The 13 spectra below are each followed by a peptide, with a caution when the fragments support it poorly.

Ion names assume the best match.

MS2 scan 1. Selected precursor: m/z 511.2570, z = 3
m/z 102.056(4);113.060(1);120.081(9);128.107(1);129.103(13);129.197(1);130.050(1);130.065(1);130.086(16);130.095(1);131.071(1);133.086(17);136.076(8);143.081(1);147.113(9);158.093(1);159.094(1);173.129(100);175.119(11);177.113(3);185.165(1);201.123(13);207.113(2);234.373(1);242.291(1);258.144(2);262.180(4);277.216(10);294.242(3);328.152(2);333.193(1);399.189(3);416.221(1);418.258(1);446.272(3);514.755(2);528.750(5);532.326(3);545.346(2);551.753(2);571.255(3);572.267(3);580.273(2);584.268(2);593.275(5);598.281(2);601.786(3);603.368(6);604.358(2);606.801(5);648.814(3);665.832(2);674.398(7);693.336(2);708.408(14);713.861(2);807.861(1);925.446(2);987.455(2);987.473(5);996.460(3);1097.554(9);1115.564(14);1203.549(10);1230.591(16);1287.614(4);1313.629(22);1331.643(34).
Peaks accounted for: none
Match: no confident match
Measured neutral mass: 1530.749 Da

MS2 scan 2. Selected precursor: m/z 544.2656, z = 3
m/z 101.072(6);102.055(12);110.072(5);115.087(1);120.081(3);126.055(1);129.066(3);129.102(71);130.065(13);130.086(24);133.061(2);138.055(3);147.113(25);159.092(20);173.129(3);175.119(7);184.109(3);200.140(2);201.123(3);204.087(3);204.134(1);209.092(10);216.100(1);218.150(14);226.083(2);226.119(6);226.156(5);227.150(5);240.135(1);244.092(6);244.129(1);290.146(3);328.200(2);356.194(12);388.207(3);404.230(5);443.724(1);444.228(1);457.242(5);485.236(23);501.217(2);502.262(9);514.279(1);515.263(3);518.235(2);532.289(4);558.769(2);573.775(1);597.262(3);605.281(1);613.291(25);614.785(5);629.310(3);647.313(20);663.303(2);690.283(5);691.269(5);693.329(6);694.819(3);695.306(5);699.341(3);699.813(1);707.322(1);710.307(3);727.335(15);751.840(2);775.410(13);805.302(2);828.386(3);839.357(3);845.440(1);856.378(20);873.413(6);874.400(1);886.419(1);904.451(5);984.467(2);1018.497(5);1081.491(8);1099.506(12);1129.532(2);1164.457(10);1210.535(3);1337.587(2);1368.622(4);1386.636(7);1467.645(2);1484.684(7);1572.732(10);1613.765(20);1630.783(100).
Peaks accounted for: none
Match: unidentified
Measured neutral mass: 1629.775 Da

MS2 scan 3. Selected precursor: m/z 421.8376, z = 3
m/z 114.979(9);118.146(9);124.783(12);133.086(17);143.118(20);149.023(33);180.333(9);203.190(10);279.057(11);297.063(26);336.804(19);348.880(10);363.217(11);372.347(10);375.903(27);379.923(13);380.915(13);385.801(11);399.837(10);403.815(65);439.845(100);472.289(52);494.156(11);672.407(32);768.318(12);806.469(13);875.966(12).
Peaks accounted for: none
Match: not identified
Measured neutral mass: 1262.491 Da

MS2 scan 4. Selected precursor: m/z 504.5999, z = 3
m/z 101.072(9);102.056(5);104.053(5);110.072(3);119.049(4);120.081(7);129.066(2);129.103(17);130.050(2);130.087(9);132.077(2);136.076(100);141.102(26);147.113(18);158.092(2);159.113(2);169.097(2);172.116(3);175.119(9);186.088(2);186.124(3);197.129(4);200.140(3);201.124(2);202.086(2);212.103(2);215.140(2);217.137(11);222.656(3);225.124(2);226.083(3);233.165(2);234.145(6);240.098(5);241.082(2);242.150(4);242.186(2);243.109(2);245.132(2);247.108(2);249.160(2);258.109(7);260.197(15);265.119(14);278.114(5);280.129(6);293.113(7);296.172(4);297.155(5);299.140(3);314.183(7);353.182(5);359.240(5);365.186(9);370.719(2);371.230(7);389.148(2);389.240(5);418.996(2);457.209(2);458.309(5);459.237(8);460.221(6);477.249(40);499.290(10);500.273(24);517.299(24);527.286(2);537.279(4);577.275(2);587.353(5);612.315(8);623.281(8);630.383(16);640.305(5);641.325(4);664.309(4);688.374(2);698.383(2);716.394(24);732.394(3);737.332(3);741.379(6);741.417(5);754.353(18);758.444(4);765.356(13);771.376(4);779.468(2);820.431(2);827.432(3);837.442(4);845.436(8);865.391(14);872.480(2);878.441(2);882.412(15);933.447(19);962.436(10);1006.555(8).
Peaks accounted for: none
Match: no peptide assigned
Measured neutral mass: 1510.778 Da

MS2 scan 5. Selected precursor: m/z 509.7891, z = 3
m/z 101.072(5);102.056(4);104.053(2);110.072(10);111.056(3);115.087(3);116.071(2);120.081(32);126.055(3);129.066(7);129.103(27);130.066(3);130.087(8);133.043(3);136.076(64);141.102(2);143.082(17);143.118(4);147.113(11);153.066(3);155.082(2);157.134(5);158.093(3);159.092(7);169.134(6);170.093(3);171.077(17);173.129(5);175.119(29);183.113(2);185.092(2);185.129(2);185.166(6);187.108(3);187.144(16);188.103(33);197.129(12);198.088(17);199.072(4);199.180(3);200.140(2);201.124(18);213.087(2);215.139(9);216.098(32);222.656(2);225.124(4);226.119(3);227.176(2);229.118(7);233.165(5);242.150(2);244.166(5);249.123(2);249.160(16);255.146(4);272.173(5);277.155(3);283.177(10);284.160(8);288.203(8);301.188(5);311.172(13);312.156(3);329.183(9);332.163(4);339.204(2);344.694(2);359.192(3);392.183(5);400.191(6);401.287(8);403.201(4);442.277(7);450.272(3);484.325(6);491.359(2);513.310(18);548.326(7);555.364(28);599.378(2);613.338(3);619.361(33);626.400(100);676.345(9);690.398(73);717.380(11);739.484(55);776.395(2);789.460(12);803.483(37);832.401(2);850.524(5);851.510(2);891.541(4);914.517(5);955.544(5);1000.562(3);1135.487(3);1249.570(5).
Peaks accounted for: none
Match: unidentified
Measured neutral mass: 1526.345 Da

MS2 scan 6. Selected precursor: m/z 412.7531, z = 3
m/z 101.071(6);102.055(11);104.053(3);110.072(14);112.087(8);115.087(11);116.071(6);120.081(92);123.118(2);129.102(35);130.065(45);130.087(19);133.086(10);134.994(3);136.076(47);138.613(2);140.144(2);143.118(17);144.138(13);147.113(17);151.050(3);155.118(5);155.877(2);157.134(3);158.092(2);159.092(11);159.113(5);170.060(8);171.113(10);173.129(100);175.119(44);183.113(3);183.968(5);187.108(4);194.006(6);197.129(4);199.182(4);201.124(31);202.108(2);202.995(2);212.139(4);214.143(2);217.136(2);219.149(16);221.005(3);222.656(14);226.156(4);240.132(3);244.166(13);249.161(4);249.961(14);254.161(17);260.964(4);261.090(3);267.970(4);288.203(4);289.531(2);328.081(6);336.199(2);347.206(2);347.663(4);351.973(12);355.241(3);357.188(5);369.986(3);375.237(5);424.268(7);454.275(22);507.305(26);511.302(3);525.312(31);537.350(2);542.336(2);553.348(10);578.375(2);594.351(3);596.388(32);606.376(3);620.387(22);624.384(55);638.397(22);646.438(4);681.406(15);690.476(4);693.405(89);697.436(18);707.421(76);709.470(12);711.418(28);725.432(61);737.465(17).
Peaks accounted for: none
Match: not identified
Measured neutral mass: 1235.237 Da

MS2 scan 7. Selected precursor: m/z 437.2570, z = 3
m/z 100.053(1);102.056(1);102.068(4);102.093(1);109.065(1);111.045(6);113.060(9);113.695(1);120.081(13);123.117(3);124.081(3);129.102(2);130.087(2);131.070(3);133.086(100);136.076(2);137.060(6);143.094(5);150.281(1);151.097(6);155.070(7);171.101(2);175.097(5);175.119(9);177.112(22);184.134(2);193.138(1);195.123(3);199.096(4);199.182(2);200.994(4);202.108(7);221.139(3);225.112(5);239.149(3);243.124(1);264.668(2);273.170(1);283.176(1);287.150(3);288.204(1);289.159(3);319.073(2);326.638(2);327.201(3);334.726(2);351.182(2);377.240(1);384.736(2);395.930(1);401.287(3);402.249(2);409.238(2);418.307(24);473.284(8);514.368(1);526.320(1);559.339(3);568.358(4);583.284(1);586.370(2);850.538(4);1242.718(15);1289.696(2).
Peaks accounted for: none
Match: not identified
Measured neutral mass: 1308.749 Da

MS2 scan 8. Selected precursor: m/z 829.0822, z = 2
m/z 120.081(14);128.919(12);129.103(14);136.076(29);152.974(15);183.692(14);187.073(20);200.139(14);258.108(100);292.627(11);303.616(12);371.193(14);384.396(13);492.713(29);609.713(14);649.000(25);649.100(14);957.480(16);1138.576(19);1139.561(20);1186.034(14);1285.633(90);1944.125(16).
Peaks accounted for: none
Match: not identified
Measured neutral mass: 1656.150 Da

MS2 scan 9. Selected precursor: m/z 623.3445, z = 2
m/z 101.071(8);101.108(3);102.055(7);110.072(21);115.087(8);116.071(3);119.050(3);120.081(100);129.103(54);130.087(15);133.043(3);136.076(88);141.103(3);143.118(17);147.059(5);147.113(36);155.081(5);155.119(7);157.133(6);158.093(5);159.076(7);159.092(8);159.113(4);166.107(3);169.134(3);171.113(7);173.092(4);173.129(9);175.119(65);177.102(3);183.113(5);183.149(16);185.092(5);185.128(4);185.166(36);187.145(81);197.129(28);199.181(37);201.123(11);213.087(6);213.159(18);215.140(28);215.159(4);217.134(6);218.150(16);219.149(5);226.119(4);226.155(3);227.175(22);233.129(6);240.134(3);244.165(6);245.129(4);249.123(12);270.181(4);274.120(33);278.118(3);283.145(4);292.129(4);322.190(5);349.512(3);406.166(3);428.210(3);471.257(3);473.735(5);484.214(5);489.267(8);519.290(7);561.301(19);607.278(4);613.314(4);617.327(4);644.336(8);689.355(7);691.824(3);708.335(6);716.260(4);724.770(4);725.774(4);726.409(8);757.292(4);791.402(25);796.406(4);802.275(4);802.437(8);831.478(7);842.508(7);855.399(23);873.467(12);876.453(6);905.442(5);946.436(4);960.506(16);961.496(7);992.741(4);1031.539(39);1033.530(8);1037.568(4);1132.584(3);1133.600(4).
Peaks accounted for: 175.119 is y1 +R, 561.301 is y5, 689.355 is y6 +Q, 802.437 is y7 +L, 873.467 is y8 +A, 960.506 is y9 +S, 1031.539 is y10 +A, 1132.584 is y11 +T, 215.140 is b2 +IT, 158.093 is y1-NH3, 197.129 is b2-H2O, 187.145 is a2, 101.071 is immonium Q
Match: ITASALQSALDR 95%
Mass error: +1.6 ppm
Protein: cAMP binding protein (Tb10.70.1860, Q38B79)
Location: 891-902
Measured neutral mass: 1244.674 Da

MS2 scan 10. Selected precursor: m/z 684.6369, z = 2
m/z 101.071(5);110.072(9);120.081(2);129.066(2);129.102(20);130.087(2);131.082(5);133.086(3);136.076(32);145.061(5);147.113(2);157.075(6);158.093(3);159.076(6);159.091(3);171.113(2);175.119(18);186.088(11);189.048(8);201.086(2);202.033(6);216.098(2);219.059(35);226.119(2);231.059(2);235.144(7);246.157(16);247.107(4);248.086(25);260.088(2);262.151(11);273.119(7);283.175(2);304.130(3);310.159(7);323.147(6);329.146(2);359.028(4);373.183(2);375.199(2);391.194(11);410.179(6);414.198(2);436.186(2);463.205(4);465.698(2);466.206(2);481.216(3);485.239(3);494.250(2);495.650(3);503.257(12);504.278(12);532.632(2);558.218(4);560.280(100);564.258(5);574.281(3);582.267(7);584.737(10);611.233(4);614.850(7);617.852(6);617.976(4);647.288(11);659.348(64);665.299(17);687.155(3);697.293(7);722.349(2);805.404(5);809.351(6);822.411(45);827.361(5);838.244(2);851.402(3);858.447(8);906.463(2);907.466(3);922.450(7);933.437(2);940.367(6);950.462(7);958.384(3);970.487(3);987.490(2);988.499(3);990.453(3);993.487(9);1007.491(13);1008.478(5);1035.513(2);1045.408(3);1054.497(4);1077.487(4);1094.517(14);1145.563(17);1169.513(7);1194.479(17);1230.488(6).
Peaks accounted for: none
Match: no peptide assigned
Measured neutral mass: 1367.259 Da

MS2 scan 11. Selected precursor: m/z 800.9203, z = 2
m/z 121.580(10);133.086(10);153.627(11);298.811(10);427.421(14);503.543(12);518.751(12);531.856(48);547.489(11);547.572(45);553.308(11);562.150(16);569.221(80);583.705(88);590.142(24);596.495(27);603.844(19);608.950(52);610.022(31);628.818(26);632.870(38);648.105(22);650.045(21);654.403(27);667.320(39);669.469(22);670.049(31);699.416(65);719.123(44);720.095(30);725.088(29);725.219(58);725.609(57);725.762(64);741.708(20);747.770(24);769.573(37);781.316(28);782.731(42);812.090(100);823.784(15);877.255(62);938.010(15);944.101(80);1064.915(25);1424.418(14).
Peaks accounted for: none
Match: unidentified
Measured neutral mass: 1599.826 Da

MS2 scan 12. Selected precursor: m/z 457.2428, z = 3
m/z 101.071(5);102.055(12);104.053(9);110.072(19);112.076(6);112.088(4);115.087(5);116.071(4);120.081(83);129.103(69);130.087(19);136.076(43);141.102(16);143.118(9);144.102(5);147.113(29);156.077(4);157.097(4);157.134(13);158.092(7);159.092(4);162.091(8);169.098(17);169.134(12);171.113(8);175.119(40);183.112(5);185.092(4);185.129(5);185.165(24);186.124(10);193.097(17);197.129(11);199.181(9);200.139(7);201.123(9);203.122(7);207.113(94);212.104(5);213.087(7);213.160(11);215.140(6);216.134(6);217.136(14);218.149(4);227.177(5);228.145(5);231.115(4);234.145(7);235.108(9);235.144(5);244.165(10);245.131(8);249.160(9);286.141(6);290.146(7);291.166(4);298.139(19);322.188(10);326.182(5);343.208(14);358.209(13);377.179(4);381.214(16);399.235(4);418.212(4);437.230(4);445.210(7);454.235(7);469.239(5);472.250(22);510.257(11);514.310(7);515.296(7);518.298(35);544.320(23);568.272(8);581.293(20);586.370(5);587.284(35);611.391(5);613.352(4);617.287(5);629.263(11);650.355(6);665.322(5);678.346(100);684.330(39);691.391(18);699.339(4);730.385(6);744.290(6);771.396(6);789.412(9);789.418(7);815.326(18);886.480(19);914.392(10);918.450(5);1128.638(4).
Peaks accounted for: 175.119 is y1 +R, 343.208 is y3 +PA, 472.250 is y4 +E, 587.284 is y5 +D, 684.330 is y6 +P, 518.298 is b4, 158.092 is y1-NH3, 228.145 is y2-H2O, 326.182 is y3-NH3, 454.235 is y4-H2O, 298.139 is int. EPA, 445.210 is int. EFPA, 102.055 is immonium E, 112.088 is immonium R-NH3, 120.081 is immonium F
Match: KIEFPAPDEPAR 95%
Mass error: +2.0 ppm
Protein: Proteasome regulatory ATPase subunit 6 (Tb10.6k15.0580, Q38A02)
Location: 316-327
Measured neutral mass: 1368.707 Da

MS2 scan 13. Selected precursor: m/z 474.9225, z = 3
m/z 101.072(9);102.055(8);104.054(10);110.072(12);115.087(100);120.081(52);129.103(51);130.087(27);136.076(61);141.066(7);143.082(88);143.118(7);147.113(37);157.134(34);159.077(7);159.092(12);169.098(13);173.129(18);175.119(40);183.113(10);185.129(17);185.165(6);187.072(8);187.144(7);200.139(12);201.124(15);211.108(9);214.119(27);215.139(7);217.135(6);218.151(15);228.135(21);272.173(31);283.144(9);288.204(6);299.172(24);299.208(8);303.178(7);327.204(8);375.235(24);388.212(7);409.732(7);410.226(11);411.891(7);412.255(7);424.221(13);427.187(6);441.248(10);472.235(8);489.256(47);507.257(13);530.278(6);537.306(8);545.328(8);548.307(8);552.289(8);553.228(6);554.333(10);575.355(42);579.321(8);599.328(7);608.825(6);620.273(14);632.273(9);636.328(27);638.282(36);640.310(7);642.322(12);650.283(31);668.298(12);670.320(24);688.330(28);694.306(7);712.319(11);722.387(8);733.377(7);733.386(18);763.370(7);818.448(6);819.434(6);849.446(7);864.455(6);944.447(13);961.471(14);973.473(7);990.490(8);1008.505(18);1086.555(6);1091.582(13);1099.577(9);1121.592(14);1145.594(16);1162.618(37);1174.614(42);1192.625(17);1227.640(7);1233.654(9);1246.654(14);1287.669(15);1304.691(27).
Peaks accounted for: none
Match: not identified
Measured neutral mass: 1421.746 Da

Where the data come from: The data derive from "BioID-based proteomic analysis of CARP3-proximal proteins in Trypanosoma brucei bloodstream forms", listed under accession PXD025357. The sample material stems from Trypanosoma brucei. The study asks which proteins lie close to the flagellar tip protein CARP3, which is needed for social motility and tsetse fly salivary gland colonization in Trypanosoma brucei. enzyme=trypsin. Instrument of acquisition: Q Exactive. Processing: isotope clusters collapsed and converted to charge 1; other peaks left as measured.